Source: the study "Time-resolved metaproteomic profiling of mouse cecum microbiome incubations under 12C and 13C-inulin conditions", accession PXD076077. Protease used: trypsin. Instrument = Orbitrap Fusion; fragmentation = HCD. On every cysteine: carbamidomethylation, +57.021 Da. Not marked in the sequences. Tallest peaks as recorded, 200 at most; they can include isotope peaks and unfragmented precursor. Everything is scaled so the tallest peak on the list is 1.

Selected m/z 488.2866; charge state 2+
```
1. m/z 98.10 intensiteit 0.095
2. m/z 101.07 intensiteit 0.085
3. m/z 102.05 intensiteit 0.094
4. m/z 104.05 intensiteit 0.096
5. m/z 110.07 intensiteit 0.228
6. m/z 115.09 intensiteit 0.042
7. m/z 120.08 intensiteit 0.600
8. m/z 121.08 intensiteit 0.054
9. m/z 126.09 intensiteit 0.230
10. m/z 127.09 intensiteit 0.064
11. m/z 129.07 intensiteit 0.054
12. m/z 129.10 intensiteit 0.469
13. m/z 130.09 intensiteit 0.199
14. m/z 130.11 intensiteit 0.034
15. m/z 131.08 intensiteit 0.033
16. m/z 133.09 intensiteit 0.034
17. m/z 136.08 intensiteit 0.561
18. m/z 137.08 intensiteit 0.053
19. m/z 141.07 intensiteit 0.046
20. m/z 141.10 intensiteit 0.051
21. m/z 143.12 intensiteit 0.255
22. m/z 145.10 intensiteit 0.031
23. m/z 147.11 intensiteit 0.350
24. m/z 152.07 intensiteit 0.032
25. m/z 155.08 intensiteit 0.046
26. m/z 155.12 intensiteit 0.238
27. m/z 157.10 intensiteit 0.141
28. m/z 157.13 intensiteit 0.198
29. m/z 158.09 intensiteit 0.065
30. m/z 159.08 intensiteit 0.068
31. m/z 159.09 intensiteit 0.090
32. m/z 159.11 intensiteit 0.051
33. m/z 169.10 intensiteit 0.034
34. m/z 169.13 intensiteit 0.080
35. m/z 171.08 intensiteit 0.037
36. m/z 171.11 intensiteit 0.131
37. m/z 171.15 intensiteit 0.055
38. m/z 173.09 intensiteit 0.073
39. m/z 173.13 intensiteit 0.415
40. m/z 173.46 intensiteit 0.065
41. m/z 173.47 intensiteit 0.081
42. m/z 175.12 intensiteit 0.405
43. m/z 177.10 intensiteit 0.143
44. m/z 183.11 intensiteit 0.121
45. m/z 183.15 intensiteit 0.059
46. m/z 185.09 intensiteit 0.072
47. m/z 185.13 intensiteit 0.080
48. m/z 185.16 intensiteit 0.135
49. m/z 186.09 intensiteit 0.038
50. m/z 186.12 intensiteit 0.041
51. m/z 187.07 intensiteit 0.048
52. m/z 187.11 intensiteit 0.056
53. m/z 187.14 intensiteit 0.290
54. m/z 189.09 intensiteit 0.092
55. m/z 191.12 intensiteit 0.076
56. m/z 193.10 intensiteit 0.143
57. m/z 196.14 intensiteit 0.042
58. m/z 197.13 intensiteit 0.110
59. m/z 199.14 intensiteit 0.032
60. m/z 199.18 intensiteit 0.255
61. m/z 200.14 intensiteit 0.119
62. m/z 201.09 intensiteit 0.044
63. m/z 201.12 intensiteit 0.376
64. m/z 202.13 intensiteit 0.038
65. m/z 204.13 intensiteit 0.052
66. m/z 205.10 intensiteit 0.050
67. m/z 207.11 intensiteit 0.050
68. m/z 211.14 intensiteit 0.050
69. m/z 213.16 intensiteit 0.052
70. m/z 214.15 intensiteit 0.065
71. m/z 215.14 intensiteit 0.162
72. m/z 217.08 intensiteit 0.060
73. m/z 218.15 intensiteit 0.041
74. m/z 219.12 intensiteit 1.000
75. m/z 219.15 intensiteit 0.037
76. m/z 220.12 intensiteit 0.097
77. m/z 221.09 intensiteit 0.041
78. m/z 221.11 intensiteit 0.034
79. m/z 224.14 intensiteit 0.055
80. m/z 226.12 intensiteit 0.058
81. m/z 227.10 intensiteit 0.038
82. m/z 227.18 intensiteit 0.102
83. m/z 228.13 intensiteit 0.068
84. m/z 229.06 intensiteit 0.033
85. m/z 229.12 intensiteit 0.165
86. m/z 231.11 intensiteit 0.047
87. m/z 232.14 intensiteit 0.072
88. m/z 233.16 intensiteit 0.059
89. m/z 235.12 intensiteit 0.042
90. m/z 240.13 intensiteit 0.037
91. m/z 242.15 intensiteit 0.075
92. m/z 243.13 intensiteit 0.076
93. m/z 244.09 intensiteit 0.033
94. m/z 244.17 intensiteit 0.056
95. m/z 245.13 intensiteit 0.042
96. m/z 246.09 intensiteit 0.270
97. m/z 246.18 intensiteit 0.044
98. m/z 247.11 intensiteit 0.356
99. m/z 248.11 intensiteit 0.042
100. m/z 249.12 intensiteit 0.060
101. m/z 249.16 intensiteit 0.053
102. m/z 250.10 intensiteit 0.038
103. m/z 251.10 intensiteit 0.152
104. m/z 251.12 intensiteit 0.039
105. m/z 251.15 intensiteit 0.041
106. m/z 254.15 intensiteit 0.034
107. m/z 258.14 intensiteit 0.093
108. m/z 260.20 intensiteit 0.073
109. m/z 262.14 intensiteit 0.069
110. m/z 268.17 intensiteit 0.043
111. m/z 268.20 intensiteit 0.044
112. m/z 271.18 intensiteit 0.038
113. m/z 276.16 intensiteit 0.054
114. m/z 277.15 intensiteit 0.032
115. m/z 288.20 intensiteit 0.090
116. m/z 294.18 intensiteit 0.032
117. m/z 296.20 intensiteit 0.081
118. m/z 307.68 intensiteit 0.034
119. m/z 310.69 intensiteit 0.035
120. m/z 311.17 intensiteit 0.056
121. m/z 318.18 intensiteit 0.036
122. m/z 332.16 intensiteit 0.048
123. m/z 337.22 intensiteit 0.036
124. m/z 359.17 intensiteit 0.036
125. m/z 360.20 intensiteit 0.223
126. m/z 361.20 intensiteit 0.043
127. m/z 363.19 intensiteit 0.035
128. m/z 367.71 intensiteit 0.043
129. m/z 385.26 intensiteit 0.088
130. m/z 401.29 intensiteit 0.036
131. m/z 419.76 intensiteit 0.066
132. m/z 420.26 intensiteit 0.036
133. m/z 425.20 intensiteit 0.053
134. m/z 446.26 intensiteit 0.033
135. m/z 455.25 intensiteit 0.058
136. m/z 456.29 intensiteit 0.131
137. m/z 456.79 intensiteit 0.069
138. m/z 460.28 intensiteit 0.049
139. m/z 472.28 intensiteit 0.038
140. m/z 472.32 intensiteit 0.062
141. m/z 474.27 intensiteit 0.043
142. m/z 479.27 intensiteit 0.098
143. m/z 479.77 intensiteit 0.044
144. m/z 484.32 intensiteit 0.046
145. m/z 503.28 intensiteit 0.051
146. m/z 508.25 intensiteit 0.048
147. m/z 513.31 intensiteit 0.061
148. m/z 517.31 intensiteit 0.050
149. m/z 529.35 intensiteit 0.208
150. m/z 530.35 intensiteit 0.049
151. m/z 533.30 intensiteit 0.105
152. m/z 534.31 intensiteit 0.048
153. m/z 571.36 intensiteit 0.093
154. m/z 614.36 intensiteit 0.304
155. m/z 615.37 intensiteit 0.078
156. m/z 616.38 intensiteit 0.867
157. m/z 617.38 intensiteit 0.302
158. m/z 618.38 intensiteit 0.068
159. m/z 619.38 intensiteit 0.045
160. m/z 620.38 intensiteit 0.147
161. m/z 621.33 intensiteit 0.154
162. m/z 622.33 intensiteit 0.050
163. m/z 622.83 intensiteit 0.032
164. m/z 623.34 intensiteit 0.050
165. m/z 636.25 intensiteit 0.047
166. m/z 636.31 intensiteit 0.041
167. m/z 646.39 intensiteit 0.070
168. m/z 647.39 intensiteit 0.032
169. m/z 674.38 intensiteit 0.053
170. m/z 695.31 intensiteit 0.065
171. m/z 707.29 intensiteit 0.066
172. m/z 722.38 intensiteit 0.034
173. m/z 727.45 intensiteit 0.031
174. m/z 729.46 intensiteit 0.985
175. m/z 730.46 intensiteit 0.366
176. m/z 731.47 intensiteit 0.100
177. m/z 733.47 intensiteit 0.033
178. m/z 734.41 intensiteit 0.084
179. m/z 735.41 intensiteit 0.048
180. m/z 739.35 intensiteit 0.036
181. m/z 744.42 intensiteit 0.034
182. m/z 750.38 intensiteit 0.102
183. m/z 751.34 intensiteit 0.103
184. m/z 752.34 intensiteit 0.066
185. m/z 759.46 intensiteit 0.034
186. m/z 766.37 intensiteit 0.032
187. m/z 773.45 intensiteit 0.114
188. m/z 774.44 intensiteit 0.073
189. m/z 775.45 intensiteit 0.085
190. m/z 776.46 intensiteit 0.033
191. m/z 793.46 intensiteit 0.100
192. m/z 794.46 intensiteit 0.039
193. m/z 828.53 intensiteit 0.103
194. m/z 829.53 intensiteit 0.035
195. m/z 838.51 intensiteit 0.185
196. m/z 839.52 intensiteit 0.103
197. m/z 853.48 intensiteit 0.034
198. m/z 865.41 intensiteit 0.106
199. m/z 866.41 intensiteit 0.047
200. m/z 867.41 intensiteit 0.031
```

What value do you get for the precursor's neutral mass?
From (m/z − 1.00728) × 2 we get 974.559 Da.

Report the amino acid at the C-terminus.
R, arginine.

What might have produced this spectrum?
1. M[Oxidation]VISGALLR	0.99

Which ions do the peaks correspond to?
219.12 a(2); 729.46 y(7); 616.38 y(6); 175.12 y(1); 730.46 y(7) iso1; 247.11 b(2); 617.38 y(6) iso1; 360.20 b(3); 529.35 y(5); 456.29 parent-CH4SO²⁺; 183.11 b(2)-CH4SO; 828.53 y(8); 731.47 y(7) iso2; 220.12 a(2) iso1; 104.05 imm M; 258.14 int ISG; 288.20 y(2); 296.20 b(3)-CH4SO; 242.15 int GAL; 456.79 parent-CH4SO²⁺ iso1; 618.38 y(6) iso2; 158.09 y(1)-NH3; 472.32 y(4); 530.35 y(5) iso1; 361.20 b(3) iso1; 248.11 b(2) iso1; 271.18 y(2)-NH3; 240.13 int ISG-H2O; 401.29 y(3); 829.53 y(8) iso1
Likely co-fragmented peptide: SPFITSGLR (2+), giving 185.09 b(2); 332.16 b(3); 533.30 y(5); 646.39 y(6); 793.46 y(7)